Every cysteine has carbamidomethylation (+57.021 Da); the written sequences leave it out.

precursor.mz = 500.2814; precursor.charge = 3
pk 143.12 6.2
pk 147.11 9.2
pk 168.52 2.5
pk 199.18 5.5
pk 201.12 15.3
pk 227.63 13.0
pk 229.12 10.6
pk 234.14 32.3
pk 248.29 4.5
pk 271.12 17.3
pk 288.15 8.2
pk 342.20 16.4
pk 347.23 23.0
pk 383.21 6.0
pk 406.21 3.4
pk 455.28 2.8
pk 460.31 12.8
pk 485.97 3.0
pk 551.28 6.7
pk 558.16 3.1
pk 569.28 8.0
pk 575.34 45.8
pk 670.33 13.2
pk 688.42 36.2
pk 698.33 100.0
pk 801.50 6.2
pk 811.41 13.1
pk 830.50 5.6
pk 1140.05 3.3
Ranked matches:
* MRPPSELLDIISK 99%
Modified residues: none
Molecular formula: C66H115N17O20S
Calculated monoisotopic mass: 1497.8225 Da
Precursor error: -0.1 ppm
Share of listed intensity explained: 87%
Protein's organism: Caenorhabditis elegans
Stretches of unproven order: M1-R2, P3-S5
Peak labels: 147.11 -> y1 | 234.14 -> y2 | 347.23 -> y3 | 460.31 -> y4 | 575.34 -> y5 | 688.42 -> y6 | 801.50 -> y7 | 288.15 -> b2 | 569.28 -> b5 | 698.33 -> b6 | 811.41 -> b7 | 406.21 -> b7 2+ | 271.12 -> b2-NH3 | 551.28 -> b5-H2O | 670.33 -> a6 | 201.12 -> internal-IS | 229.12 -> internal-LD | 342.20 -> internal-LLD

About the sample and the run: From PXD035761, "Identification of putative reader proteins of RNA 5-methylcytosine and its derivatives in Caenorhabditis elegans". Sample species: Caenorhabditis elegans. Sample conditions: material: whole worm lysate, RNA bait pulldown; time: gravid adult; medium: NGM plates with E. coli HB101. Cleaved with trypsin. Which instrument? Q Exactive. Note that fragments of known charge are reported as if singly charged.